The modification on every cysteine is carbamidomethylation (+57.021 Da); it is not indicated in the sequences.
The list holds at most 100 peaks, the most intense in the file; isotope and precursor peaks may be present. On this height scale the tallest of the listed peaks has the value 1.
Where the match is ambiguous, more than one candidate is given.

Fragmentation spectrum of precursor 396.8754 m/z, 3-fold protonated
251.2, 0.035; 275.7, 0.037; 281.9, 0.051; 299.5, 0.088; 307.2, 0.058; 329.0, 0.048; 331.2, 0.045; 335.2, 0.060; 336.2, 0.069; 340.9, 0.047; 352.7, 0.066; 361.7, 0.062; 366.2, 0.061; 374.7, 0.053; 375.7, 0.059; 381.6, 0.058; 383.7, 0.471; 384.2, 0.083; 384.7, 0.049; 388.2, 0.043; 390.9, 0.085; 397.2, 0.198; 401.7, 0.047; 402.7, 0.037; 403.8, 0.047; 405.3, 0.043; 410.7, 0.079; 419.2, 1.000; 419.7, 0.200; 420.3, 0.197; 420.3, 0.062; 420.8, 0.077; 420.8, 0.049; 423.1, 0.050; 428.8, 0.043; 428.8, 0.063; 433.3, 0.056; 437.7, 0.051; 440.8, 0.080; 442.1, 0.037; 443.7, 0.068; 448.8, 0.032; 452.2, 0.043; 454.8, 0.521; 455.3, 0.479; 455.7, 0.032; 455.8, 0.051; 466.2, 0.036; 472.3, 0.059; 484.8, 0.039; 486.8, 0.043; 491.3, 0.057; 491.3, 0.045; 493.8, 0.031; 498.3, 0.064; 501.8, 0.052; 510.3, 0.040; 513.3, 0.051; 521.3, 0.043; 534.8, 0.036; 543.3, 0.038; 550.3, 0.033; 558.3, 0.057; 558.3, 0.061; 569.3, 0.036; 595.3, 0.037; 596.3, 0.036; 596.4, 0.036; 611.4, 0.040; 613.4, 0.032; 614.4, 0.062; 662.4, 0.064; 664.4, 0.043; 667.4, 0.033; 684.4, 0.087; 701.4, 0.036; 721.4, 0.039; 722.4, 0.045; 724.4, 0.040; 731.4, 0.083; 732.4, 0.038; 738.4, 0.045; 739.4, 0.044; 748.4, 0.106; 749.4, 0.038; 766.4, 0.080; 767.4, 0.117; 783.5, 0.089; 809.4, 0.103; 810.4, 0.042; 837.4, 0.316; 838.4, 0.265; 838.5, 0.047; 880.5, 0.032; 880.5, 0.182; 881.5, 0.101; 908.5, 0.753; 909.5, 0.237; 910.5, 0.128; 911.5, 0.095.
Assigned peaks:
ion	m/z
y6	595.3
b8	766.4
b8++	383.7
b9 +A	837.4
b9++	419.2
b10 +A	908.5
b8-H2O	748.4
parent-H2O+++	390.9
b8-H2O iso1	749.4
b10 iso1	909.5
Candidate sequences:
1) SHGRVGATAAVY - 0.98
Modified residues: none | Elemental formula: C51H81N17O16 | Calculated mass: 1187.6047 Da | Error: -0.3 ppm | Bonds covered: 4 of 11 | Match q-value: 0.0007 | Peptide ends: one end was not made by the enzyme | Order not fixed by the main ion series: S1-G6, A7-T8, V11-Y12

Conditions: Organism of origin: Homo sapiens. Protease for the digest: chymotrypsin. Measured on timsTOF Pro 2. The fragment scans are low resolution (about ±0.5 m/z).